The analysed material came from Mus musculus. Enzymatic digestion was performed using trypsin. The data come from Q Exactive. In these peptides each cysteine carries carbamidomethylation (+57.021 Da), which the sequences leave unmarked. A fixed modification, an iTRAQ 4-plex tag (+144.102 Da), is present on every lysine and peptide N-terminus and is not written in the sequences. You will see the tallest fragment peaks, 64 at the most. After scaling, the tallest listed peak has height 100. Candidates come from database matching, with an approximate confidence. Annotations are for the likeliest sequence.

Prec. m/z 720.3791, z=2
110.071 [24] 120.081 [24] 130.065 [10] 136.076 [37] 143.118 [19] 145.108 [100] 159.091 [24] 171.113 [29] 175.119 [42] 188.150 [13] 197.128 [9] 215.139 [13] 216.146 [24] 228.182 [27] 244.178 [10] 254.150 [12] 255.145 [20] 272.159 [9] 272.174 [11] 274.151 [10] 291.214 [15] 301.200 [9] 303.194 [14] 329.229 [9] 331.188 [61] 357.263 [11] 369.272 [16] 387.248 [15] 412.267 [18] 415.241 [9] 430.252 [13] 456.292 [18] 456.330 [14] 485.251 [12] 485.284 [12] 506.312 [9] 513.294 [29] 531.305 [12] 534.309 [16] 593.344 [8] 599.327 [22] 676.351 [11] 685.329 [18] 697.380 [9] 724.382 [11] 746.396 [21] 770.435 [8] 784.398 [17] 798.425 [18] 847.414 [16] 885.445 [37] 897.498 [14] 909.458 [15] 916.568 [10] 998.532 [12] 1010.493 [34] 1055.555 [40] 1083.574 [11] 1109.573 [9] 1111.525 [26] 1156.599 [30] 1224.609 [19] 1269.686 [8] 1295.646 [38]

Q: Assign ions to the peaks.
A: 136.076: immonium Y; 145.108: tag ion; 175.119: y(1); 188.150: a(1); 216.146: b(1); 255.145: y(2)-NH3; 272.174: y(2); 329.229: b(2); 412.267: b(3)-H2O; 456.292: y(4); 593.344: b(4); 724.382: b(5); 847.414: y(7); 1111.525: y(9); 1224.609: y(10)

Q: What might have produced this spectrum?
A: ALTYMMEALPR [almost certain]

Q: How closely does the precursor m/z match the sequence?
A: The calculated m/z is 720.3790, so the error is +0.2 ppm.

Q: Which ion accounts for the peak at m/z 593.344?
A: What appears at m/z 593.344 is b(4), namely the first 4 residues (ALTY), charge 1+.

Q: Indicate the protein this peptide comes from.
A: E3 ubiquitin-protein ligase TRIP12 (Trip12, G5E870), residues 510 to 520.